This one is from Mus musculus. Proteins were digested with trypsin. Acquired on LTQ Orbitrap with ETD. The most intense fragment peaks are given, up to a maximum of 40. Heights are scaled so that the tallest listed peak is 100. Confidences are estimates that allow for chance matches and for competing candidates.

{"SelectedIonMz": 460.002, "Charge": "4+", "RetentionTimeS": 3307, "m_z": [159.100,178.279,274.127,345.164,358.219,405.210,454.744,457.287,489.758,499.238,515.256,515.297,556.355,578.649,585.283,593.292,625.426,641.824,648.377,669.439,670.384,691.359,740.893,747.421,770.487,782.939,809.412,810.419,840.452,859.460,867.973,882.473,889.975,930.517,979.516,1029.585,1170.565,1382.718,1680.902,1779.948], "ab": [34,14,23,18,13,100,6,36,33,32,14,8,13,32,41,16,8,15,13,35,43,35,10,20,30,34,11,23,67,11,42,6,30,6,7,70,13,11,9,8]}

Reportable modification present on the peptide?
Yes. Reportable: carbamidomethylation on C8.

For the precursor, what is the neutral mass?
1835.979 Da, the result of (m/z minus 1.00728) times 4.

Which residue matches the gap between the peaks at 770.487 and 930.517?
Peak-to-peak difference 160.030; matches cysteine (C) with carbamidomethylation, residue mass 160.031.

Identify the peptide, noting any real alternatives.
SRPVVITC(cam)VRPGGPADR
Posterior probability: 0.99
Competing matches: n/a

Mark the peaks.
159.100 = z1, 274.127 = z2, 345.164 = z3, 358.219 = c3, 405.210 = z8^2, 454.744 = z9^2, 457.287 = c4, 499.238 = z5, 515.256 = y5, 515.297 = c9^2, 556.355 = c5, 578.649 = z16^3, 585.283 = z11^2, 641.824 = z12^2, 669.439 = c6, 670.384 = c12^2, 691.359 = z13^2, 740.893 = z14^2, 747.421 = c14^2, 770.487 = c7, 782.939 = c15^2, 809.412 = z8, 810.419 = z8+H, 840.452 = c16^2, 930.517 = c8, 1029.585 = c9, 1170.565 = z11+H, 1382.718 = z13+H